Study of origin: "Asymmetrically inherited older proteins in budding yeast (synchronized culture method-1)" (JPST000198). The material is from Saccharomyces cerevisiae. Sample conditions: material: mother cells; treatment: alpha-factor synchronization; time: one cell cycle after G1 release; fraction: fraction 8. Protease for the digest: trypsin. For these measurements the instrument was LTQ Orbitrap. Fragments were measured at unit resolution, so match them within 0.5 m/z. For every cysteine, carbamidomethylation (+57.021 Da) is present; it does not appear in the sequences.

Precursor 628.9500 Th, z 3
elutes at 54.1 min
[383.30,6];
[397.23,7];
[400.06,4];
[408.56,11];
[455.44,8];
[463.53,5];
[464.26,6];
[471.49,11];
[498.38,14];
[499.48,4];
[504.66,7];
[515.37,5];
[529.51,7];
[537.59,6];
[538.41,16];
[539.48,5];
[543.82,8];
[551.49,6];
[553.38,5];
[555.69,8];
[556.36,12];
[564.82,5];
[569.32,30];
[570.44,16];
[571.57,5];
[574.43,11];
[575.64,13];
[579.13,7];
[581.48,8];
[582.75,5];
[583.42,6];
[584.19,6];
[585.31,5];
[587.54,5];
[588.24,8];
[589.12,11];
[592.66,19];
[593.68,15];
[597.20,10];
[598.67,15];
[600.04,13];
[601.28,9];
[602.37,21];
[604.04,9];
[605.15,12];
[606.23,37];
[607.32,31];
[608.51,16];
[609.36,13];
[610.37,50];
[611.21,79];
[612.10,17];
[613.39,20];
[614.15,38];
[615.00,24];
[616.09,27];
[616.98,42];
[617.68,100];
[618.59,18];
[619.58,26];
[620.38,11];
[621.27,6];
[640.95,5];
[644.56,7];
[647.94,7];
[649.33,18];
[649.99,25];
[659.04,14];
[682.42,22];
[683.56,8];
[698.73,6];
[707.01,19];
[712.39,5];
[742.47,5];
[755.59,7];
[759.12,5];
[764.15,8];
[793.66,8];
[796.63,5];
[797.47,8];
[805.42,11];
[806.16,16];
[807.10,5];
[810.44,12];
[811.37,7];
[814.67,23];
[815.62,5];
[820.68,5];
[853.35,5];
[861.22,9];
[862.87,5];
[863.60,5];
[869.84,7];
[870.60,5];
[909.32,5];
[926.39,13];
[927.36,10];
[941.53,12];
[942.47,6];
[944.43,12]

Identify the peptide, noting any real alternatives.
* CPTNDGNGQMQLADHVK	confident, 99%

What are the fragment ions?
383.30 [y3]; 471.49 [y8^2]; 498.38 [y4]; 499.48 [y4 M+1]; 538.41 [b10^2]; 569.32 [y5]; 588.24 [b5]; 602.37 [b11^2]; 649.33 [y12^2]; 659.04 [b12^2]; 682.42 [y6]; 683.56 [y6 M+1]; 707.01 [y13^2]; 764.15 [y14^2]; 810.44 [y7]; 811.37 [y7 M+1]; 814.67 [y15^2]; 941.53 [y8]; 942.47 [y8 M+1]; 944.43 [b9]

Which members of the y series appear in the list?
y3, y4, y5, y6, y7, y8, y12, y13, y14 and y15.